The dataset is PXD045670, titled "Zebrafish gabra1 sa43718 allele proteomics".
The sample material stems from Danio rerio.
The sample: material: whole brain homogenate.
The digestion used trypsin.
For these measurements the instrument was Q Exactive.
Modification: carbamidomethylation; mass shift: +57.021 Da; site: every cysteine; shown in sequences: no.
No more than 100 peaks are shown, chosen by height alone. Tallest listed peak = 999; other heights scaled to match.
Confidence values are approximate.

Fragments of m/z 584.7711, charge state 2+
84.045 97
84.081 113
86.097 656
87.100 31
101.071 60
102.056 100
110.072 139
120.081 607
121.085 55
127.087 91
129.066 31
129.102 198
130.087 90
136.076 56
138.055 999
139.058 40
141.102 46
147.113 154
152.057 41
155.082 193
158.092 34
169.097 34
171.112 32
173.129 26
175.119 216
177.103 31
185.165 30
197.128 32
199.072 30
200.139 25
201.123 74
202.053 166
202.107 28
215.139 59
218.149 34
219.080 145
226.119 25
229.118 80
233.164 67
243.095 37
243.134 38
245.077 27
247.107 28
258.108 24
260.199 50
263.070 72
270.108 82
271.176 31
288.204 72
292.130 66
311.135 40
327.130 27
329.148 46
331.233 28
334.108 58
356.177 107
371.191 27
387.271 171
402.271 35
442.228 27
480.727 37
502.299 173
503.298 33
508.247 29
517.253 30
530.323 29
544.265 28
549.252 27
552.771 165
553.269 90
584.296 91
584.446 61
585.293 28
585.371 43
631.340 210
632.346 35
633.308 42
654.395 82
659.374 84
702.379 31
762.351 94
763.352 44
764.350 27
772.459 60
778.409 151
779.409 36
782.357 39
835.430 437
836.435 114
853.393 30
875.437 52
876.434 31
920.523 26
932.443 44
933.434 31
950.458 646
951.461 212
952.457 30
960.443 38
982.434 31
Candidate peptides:
* AM(+15.99)DGFEDVIR (confident)
Theoretical neutral mass: 1167.5230 Da; Precursor mass error: +4.0 ppm; Bond coverage: 9 of 9; Source protein: Mitochondrial import receptor subunit TOM70 (tomm70a, Q6PBY6); Protein positions: 431-440; Organism: Danio rerio; Precursor neutral mass: 1167.528 Da; Residues the ladder does not order: none
Ion assignments: 86.10 immonium L/I, 950.46 y8, 120.08 immonium F, 835.43 y7, 175.12 y1, 951.46 y8 iso1, 631.34 y5, 155.08 b2-CH4SO, 502.30 y4, 387.27 y3, 552.77 precursor-CH4SO 2+, 778.41 y6, 219.08 b2, 836.44 y7 iso1, 102.06 immonium E, 84.05 immonium E-H2O, 553.27 precursor-CH4SO 2+ iso1, 270.11 b3-CH4SO, 288.20 y2, 263.07 internal-M(+15.99)D, 334.11 b3, 121.09 immonium F iso1, 932.44 y8-H2O, 779.41 y6 iso1, 632.35 y5 iso1, 158.09 y1-NH3, 503.30 y4 iso1, 271.18 y2-NH3, 933.43 y8-NH3, 87.10 immonium L/I iso1, 952.46 y8 iso2, 517.25 y9-CH4SO 2+, 245.08 internal-ED, 327.13 b4-CH4SO, 549.25 y9 2+
Probably co-isolated: APGGHFTNAEIEQALAK, charge 3, m/z 585.30; its peaks: 147.11 y1, 169.10 b2, 218.15 y2, 226.12 b3, 331.23 y3, 402.27 y4, 659.37 y6, 772.46 y7, 782.36 b8, 853.39 b9, 982.43 b10